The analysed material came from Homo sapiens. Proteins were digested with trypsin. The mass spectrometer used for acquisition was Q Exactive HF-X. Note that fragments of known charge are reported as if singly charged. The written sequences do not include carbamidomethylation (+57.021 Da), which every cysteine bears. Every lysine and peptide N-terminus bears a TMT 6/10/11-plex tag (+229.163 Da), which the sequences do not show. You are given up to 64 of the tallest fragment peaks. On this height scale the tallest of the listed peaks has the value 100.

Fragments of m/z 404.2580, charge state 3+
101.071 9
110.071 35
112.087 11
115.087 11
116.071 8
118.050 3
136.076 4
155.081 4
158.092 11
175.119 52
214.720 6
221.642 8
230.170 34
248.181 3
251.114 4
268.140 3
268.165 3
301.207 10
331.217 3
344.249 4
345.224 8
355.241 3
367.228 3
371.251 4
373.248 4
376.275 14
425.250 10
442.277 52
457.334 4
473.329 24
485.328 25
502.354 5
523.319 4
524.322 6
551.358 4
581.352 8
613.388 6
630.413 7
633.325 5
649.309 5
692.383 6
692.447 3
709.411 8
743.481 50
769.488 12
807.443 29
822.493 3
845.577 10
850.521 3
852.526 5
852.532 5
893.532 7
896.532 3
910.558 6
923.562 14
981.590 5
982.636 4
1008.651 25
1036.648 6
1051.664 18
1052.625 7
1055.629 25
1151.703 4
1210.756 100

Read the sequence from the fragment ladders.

The precursor is at m/z 404.2580, its charge is 3+, and its neutral mass is 1209.752 Da.

Beginning at water plus a proton (19.018), read the y ions from the C-terminus:
y1 175.119: +156.101 = R
y3 345.224: +170.105 = perhaps A + V, or G + L/I (order unknown)
y4 442.277: +97.053 = P
y? 910.558: +468.281 = an unread stretch
Delta mass, final y ion to intact peptide (MH+): 300.20 = A with the terminal +229.16

From a start of one proton (1.007), the b ions read from the N-terminal end:
b1 301.207: +300.200 = A with the terminal +229.16
b3 485.328: +184.121 = perhaps A + L/I (order unknown)
b4 613.388: +128.060 = Q
b5 769.488: +156.100 = R
b7 923.562: +154.074 = perhaps G + P (order unknown)
b8 1036.648: +113.086 = L/I
Gap from the last b ion to MH+ - H2O: 156.10 = R

b 923.562 plus y 345.224 differs from the neutral mass plus two protons by 57.02 = G

Together the steps give A<184.121>QRPGLR, with each open stretch written as its mass. Each L may be isoleucine.

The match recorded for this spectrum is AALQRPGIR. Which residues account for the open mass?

The gap of 184.121 is AL, calculated 184.121.
The peptide's calculated mass is 1209.751 Da.

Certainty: almost certain
Annotation:
y_1	175.119
y_3	345.224
y_4	442.277
y_4^2	221.642
y_8	910.558
b_1	301.207
b_3	485.328
b_4	613.388
b_5	769.488
b_7	923.562
b_8	1036.648
y_1-17	158.092
y_4-17	425.250
y_5-17	581.352
y_6-17	709.411
y_7-17	822.493
y_8-17	893.532
a_2	344.249
a_3	457.334
a_8	1008.651
precursor	1210.756
int PGI	268.165
Q immonium	101.071
R-17 immonium	112.087
cleaved tag	230.170